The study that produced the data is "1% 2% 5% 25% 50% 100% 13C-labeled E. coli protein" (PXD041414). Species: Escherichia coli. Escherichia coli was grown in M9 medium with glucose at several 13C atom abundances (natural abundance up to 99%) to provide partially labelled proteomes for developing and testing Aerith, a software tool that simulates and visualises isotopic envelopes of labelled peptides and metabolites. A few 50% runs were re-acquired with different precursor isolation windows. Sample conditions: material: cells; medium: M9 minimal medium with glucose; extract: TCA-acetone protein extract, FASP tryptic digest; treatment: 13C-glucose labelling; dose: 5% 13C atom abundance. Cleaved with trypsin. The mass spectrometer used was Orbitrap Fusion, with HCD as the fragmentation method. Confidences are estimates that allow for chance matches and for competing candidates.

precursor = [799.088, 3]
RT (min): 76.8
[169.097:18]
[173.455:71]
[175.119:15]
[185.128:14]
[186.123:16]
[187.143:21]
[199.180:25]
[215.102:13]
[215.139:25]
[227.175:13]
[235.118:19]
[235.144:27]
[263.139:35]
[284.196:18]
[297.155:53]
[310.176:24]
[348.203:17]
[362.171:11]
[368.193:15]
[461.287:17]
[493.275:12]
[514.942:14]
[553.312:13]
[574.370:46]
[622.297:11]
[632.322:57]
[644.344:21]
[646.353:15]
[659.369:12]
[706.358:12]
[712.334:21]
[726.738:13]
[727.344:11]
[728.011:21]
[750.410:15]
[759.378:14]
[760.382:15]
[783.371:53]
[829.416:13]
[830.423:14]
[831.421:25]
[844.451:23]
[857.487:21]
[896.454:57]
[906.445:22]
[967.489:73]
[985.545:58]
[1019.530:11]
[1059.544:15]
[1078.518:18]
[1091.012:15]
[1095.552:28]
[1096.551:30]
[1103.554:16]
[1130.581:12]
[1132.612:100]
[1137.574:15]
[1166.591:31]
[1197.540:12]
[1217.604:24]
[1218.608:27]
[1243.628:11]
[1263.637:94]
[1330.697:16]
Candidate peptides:
1. LLPHIPADQFPAQALAC[Carbamidomethyl]ELYK, probability 0.99
Mods: carbamidomethylation on C17 | Theoretical neutral mass: 2394.2406 Da | Backbone bonds with an ion: 13 of 20 | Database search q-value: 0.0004 | Protein match: Tryptophanase (tnaA, Q8XB34) | Neutral mass: 2394.242 Da | Order not shown by the fragments: P3-H4, P6-D8, C17-L19, Y20-K21
Assignments: 310.18: y2 | 712.33: y5 | 783.37: y6 | 896.45: y7 | 967.49: y8 | 1095.55: y9 | 1166.59: y10 | 1263.64: y11 | 632.32: y11^2+ | 227.18: b2 | 461.29: b4 | 574.37: b5 | 857.49: b8 | 985.55: b9 | 493.28: b9^2+ | 1132.61: b10 | 750.41: b14^2+ | 1078.52: y9-17 | 199.18: a2 | 169.10: internal-PA | 185.13: internal-AL | 235.12: internal-PH | 297.16: internal-PAQ | 348.20: internal-LPH | 368.19: internal-PAQA | 1096.55: y9 isotope